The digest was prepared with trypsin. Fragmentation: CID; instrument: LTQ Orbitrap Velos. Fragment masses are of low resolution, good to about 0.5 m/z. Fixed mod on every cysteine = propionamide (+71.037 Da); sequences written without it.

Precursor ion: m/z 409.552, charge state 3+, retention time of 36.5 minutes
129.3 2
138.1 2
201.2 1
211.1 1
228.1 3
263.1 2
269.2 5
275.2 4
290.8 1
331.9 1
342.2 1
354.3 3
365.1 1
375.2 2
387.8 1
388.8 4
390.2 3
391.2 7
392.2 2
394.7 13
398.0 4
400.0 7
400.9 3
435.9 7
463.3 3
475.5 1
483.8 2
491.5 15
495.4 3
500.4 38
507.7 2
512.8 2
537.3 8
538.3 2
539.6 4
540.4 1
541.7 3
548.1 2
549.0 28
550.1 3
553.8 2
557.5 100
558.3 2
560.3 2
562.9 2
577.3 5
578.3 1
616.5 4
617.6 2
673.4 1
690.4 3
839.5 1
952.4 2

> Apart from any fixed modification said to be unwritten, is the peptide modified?
No, there is none to report.

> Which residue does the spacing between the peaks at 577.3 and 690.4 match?
The spacing of 113.1 matches leucine or isoleucine (L/I), whose residue mass is 113.1.

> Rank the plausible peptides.
1. INEYGIFDKK, firm, 99%

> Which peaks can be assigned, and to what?
557.5 [y9++], 500.4 [y8++], 491.5 [y8-H2O++], 537.3 [y4], 435.9 [y7++], 269.2 [y4++], 577.3 [b5], 275.2 [y2], 228.1 [b2], 390.2 [y3], 690.4 [b6], 354.3 [y6++], 538.3 [y4 iso1], 952.4 [b8], 578.3 [b5 iso1]

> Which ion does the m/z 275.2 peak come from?
The identity of the m/z 275.2 peak is y2: the last 2 residues (KK), charge 1+.

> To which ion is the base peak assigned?
The peak at m/z 557.5 comes from y9++, that is, the last 9 residues (NEYGIFDKK), charge 2+.

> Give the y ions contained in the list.
y2, y3, y4, y6, y7, y8 and y9.

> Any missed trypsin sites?
The sequence shows 1: after K9.